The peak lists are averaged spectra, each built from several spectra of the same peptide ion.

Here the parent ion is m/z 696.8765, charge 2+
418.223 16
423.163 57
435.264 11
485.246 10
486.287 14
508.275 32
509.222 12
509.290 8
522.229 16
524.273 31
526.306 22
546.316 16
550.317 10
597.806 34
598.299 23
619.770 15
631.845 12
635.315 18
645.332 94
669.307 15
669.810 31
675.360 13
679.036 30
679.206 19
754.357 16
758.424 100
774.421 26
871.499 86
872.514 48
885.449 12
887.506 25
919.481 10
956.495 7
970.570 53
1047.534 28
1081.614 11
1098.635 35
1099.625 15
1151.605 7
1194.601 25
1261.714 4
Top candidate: MYQVLLHAYVR (very strong)
PTMs: none
Formula: C65H101N17O15S
Calculated mass: 1391.7384 Da
Intensity explained: 57%
Fragment matches: 508.275 y4, 645.332 y5, 758.424 y6, 871.499 y7, 970.570 y8, 1098.635 y9, 1261.714 y10, 423.163 b3, 522.229 b4, 635.315 b5, 885.449 b7, 956.495 b8, 1081.614 y9-NH3, 435.264 int. LLHA, 485.246 int. LHAY, 872.514 y7 M+1, 1099.625 y9 M+1

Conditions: Source organism: Zea mays. Fragment ions were generated by CID.